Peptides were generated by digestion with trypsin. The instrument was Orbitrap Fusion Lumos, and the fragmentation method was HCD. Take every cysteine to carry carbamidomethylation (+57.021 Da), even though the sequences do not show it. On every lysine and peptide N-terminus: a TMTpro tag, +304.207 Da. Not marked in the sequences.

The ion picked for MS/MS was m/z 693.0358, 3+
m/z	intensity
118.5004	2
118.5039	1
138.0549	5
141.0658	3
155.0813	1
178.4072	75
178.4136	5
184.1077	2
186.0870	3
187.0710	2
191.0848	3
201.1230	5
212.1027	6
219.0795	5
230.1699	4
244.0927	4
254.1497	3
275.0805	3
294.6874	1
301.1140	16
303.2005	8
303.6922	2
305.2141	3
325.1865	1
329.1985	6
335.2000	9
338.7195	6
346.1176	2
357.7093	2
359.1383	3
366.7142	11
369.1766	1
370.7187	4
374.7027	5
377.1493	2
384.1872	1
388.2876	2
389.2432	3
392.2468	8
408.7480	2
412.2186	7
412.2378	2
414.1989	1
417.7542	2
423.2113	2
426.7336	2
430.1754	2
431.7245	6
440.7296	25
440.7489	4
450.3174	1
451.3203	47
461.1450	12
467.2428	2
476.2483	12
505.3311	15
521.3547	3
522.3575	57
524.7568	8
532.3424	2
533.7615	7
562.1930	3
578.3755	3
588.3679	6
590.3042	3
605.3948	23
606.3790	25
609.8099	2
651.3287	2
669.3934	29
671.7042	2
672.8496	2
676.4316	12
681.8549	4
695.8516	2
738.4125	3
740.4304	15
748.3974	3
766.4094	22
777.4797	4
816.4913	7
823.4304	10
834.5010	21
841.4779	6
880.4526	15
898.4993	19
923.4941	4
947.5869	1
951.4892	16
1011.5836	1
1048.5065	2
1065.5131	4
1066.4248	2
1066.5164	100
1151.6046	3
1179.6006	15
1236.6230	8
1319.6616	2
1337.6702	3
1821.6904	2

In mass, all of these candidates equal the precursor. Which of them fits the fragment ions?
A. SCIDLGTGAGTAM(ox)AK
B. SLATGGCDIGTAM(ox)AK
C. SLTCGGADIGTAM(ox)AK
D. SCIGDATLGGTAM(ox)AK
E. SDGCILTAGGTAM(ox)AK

Answer: C

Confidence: very high, 99%
Peak annotations:
186.0870	int. GGA
187.0710	int. AD
191.0848	int. AM(ox)-CO
219.0795	int. AM(ox)
244.0927	int. GAD
275.0805	int. CGG
301.1140	int. GGAD
303.2005	y3-CH4SO²⁺
305.2141	tag ion
335.2000	y3²⁺
338.7195	y4-CH4SO²⁺
346.1176	int. CGGA
370.7187	y4²⁺
377.1493	int. GTAM(ox)
392.2468	b1
412.2378	y5-H2O²⁺
440.7489	y6-H2O²⁺
451.3203	y1
505.3311	b2
522.3575	y2
588.3679	b3-H2O
605.3948	y3-CH4SO
606.3790	b3
669.3934	y3
671.7042	prec-CH4SO³⁺
676.4316	y4-CH4SO
738.4125	a4
740.4304	y4
748.3974	b4-H2O
766.4094	b4
777.4797	y5-CH4SO
823.4304	b5
834.5010	y6-CH4SO
841.4779	y5
880.4526	b6
898.4993	y6
923.4941	a7
947.5869	y7-CH4SO
951.4892	b7
1011.5836	y7
1048.5065	b8-H2O
1066.5164	b8
1151.6046	a9
1179.6006	b9
1236.6230	b10
1319.6616	b11-H2O
1337.6702	b11